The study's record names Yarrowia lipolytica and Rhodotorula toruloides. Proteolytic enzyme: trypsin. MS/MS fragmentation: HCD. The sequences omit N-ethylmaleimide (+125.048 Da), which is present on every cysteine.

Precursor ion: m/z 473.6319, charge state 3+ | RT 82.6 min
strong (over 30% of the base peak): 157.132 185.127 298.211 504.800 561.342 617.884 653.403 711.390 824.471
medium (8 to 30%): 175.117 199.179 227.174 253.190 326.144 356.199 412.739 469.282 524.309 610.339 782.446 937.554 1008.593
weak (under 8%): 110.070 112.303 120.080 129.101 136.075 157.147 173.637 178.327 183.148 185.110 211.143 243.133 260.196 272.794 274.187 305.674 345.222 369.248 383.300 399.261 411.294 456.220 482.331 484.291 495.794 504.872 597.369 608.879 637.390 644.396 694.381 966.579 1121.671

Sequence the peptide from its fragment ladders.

With a charge of 3+, the precursor at m/z 473.6319 amounts to 1417.874 Da as a neutral molecule.

y-ion series, C-terminus onward, starting at 19.018 (water plus a proton):
y1 175.117: +156.099 = R
y2 274.187: +99.070 = V
y3 345.222: +71.035 = A
y5 610.339: +265.117 = possibly H + Q
y6 711.390: +101.051 = T
y7 824.471: +113.081 = L/I
y8 937.554: +113.083 = L/I
y9 1008.593: +71.039 = A
y10 1121.671: +113.078 = L/I
What remains between the final y ion and the whole peptide (MH+)? 297.21 = a gap of unknown composition

The b series goes from the N-terminus, and its starting value is a proton (1.007):
b2 185.127: +184.120 = possibly A + L/I
b3 298.211: +113.084 = L/I
b4 411.294: +113.083 = L/I
b5 482.331: +71.037 = A

So far the sequence reads [184.120 Da]LLALLT[265.117 Da]AVR, with masses in place of the unread parts. Leu and Ile weigh the same, so both are written L.

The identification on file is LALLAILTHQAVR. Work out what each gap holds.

LA weighs 184.121, for the gap of 184.120.
HQ weighs 265.117, for the gap of 265.117.
The peptide's calculated mass is 1417.877 Da.

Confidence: almost certain, 99%
Ions assigned: 504.800 -> y9^2+, 617.884 -> y11^2+, 561.342 -> y10^2+, 185.127 -> b2, 653.403 -> y12^2+, 157.132 -> a2, 711.390 -> y6, 824.471 -> y7, 298.211 -> b3, 610.339 -> y5, 469.282 -> y8^2+, 199.179 -> internal-LL-28, 412.739 -> y7^2+, 937.554 -> y8, 1008.593 -> y9, 227.174 -> internal-LL, 175.117 -> y1, 356.199 -> y6^2+, 411.294 -> b4, 369.248 -> internal-ALLA, 345.222 -> y3, 110.070 -> Imm-H, 482.331 -> b5, 495.794 -> y9-18^2+, 383.300 -> a4, 305.674 -> y5^2+, 399.261 -> internal-AILT, 608.879 -> y11-18^2+, 1121.671 -> y10, 644.396 -> y12-18^2+, 274.187 -> y2